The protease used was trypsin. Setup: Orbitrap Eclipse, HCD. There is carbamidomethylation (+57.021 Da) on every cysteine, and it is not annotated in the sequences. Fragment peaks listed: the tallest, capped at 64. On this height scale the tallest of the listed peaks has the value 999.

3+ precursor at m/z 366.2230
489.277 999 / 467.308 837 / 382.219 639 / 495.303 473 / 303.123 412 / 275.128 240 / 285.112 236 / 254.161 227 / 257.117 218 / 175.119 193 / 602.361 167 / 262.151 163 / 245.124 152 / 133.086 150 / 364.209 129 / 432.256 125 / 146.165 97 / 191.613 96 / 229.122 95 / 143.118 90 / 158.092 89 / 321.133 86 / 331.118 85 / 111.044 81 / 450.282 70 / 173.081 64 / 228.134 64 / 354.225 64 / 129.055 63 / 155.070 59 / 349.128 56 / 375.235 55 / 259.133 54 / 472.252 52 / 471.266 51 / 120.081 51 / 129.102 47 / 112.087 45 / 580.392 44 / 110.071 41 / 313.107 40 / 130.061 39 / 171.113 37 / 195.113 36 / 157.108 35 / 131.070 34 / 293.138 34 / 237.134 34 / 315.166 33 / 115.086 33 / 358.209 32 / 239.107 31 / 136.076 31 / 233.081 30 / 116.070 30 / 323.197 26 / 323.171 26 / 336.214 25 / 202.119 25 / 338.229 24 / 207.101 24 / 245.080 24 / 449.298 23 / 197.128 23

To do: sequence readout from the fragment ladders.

The precursor m/z of 366.2230 at charge 3+ translates to a neutral mass of 1095.647 Da.

y ladder as read from the C-terminus, with water plus a proton (19.018) as the base:
y1 175.119: +156.101 = R
y2 262.151: +87.032 = S
y3 375.235: +113.084 = L/I
y4 432.256: +57.021 = G
y5 489.277: +57.021 = G
y6 602.361: +113.084 = L/I
From the end of the y ladder to the whole peptide (MH+): 494.29 = a gap of unknown composition

b ions: N-terminus first, starting mass one proton (1.007):
b2 254.161: +253.154 = tentatively P + R, order unknown
b3 382.219: +128.058 = Q
b4 495.303: +113.084 = L/I

Putting the steps together: (253.154 Da)QLLGGLSR. This is not a full sequence. Any L could be I.

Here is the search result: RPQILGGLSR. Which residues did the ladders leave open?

253.154: RP, 253.154 by calculation
Calculated mass 1095.651 Da; observed 1095.647 Da.

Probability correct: 0.99
Matched peaks:
  175.119 y1
  262.151 y2
  375.235 y3
  432.256 y4
  489.277 y5
  602.361 y6
  254.161 b2
  382.219 b3
  191.613 b3++
  495.303 b4
  157.108 y1-H2O
  158.092 y1-NH3
  245.124 y2-NH3
  358.209 y3-NH3
  471.266 y5-H2O
  472.252 y5-NH3
  237.134 b2-NH3
  364.209 b3-H2O
  354.225 a3
  467.308 a4
  143.118 int(LG-CO)
  171.113 int(LG)
  228.134 int(LGG)
  315.166 int(GGLS)
  112.087 R-NH3 immonium